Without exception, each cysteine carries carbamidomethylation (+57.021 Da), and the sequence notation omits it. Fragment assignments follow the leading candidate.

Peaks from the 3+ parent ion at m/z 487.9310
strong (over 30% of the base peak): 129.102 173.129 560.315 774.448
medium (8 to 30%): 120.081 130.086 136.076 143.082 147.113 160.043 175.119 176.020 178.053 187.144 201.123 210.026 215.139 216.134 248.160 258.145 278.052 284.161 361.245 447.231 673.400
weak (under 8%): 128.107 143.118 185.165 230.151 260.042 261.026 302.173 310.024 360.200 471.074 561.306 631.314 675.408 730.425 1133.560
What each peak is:
147.113 y1 +K
248.160 y2 +T
361.245 y3 +I
675.408 y6 +NTV
1133.560 y10
201.123 b2 +IS
129.102 y1-H2O
130.086 y1-NH3
230.151 y2-H2O
173.129 a2
Sequence: ISKEEAENTVITK, 0.99
Mods: none | Molecular formula: C62H108N16O24 | Error: -0.7 ppm | Explained intensity: 43% | Neutral mass: 1460.771 Da

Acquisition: Conditions of this sample: organism: Clostridium kluyveri-dominated enrichment culture; material: cell pellet; medium: mineral medium. Cleaved with trypsin. Instrument = Q Exactive; fragmentation = HCD.